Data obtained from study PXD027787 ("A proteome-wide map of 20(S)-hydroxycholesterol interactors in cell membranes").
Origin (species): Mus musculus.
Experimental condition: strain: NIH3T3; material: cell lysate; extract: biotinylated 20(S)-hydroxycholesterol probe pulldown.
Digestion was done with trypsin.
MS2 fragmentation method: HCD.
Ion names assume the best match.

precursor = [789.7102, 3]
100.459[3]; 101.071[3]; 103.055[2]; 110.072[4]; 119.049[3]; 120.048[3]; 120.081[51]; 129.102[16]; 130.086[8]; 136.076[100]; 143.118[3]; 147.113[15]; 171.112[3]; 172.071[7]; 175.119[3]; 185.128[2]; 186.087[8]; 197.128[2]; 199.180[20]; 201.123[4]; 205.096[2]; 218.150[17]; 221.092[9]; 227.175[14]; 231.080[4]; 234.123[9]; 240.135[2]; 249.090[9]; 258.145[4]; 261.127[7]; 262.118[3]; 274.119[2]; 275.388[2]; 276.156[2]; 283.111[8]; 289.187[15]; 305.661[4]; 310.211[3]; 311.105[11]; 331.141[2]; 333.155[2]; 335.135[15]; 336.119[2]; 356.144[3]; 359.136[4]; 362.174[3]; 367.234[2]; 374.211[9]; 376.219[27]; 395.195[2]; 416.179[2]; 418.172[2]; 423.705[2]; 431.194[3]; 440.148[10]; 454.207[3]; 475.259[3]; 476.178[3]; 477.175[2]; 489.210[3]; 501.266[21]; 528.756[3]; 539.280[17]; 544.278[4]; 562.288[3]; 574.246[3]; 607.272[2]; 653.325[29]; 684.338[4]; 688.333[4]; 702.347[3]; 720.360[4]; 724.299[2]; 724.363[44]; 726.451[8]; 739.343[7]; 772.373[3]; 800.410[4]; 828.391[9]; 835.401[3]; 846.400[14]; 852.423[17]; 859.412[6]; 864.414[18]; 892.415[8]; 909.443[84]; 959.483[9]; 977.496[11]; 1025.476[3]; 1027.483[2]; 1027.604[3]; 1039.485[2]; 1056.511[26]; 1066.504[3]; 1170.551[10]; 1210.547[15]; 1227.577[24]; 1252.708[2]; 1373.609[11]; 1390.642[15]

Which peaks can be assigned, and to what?
y1 +K 147.113
y2 +A 218.150
y3 +A 289.187
y4 +S 376.219
y5 +Y 539.280
y6 +N 653.325
y7 +A 724.363
y8 +Q 852.423
y9 +G 909.443
y10 +F 1056.511
y10++ 528.756
y11 +N 1170.551
y12 +G 1227.577
y13 +Y 1390.642
b2 +IL 227.175
b3 +M[+15.9949] 374.211
b4 +T 475.259
b5 +S 562.288
b7 +SA 720.360
b9 +SG 864.414
b10 +I 977.496
y1-H2O 129.102
y1-NH3 130.086
y2-NH3 201.123
y8-NH3 835.401
y9-NH3 892.415
y10-NH3 1039.485
y12-NH3 1210.547
y13-NH3 1373.609
b3-CH4SO 310.211
b5-H2O 544.278
b7-H2O 702.347
b9-CH4SO 800.410
b9-H2O 846.400
b10-H2O 959.483
a2 199.180
internal GI-CO 143.118
internal GI 171.112
internal GN 172.071
internal GQ 186.087
internal FG 205.096
internal YG 221.092
internal M[+15.9949]T-H2O 231.080
internal NF-CO 234.123
internal SGI-H2O 240.135
internal M[+15.9949]T 249.090
internal SGI 258.145
internal LM[+15.9949] 261.127
internal NF 262.118
internal FGQ 333.155
internal YGN 335.135
internal LM[+15.9949]T 362.174
imm(Q) 101.071
imm(F) 120.081
imm(Y) 136.076

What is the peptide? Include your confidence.
ILM[+15.9949]TSSASGIYGNFGQANYSAAK, highly likely

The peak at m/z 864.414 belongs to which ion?
Identity of m/z 864.414: b9 - the first 9 residues (ILMTSSASG), charge 1+.

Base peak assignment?
m/z 136.076 is due to imm(Y), that is, the immonium ion of tyrosine.

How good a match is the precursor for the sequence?
Taking 789.7144 as the calculated m/z, the error equals -5.3 ppm.

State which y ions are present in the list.
y1, y2, y3, y4, y5, y6, y7, y8, y9, y10, y11, y12 and y13.